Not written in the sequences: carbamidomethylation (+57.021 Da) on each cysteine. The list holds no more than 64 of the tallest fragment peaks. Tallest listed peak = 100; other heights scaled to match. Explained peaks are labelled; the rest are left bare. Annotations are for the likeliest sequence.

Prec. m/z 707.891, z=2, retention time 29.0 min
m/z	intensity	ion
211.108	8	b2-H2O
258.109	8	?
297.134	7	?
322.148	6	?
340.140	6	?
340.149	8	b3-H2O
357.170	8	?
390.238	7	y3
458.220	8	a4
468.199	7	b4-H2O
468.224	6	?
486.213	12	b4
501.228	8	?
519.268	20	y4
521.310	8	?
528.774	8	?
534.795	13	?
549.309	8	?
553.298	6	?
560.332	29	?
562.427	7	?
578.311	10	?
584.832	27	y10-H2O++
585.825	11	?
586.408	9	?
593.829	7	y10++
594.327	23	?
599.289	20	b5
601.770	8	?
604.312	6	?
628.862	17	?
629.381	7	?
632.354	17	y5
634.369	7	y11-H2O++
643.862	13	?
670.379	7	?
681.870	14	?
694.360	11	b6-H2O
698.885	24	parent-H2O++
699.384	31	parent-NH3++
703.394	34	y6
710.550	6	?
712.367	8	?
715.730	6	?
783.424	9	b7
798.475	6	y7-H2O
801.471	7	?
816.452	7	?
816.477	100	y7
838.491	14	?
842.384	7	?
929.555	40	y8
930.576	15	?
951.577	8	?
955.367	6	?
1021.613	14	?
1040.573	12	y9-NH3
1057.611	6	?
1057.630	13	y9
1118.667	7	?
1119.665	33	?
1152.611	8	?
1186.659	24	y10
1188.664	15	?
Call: EVEQILALEDKK, 0.99
Modifications: none; Elemental formula: C62H107N15O22; Calculated mass: 1413.7715 Da; Share of listed intensity explained: 52%; Backbone bonds with an ion: 8 of 11; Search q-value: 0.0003; Observed mass: 1413.767 Da; Order not fixed by the main ion series: E1-V2, D10-K12

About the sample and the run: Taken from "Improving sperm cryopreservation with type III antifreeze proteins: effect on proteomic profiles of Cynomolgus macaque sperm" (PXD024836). Experimental condition: organism: Macaca fascicularis; material: sperm. Protease: trypsin. Note that the instrument was timsTOF Pro.